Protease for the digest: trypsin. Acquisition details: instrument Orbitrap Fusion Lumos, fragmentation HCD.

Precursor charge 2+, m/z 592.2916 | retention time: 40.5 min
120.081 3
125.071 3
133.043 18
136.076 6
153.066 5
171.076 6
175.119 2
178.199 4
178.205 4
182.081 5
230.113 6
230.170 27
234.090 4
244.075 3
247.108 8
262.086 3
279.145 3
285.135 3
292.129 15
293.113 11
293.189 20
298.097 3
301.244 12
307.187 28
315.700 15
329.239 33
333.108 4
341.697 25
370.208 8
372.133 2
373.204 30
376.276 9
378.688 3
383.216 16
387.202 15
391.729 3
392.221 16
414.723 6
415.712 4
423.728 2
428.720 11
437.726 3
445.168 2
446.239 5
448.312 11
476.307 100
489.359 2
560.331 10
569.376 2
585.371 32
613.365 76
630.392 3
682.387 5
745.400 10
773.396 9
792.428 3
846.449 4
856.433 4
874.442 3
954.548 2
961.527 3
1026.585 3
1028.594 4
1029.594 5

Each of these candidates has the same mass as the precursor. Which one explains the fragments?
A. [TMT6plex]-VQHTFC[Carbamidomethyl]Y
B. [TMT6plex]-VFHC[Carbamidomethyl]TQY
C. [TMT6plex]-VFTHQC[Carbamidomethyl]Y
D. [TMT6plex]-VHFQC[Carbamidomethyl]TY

B = [TMT6plex]-VFHC[Carbamidomethyl]TQY. b and y ions with a match: 2 for A, 8 for B, 3 for C and 3 for D.

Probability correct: 0.98
Ion assignments: 120.081 imm. F, 133.043 imm. C(cam), 136.076 imm. Y, 182.081 y1+, 230.113 int(TQ), 230.170 cleaved tag, 234.090 int(C[Carbamidomethyl]T-CO), 244.075 int(C[Carbamidomethyl]T-H2O), 262.086 int(C[Carbamidomethyl]T), 285.135 int(FH), 292.129 y2-H2O+, 293.113 y2-NH3+, 298.097 int(HC[Carbamidomethyl]), 301.244 a1+, 329.239 b1+, 387.202 b4++, 428.720 b5-H2O++, 437.726 b5++, 445.168 int(FHC[Carbamidomethyl]), 448.312 a2+, 476.307 b2+, 585.371 a3+, 613.365 b3+, 745.400 a4+, 773.396 b4+, 846.449 a5+, 856.433 b5-H2O+, 874.442 b5+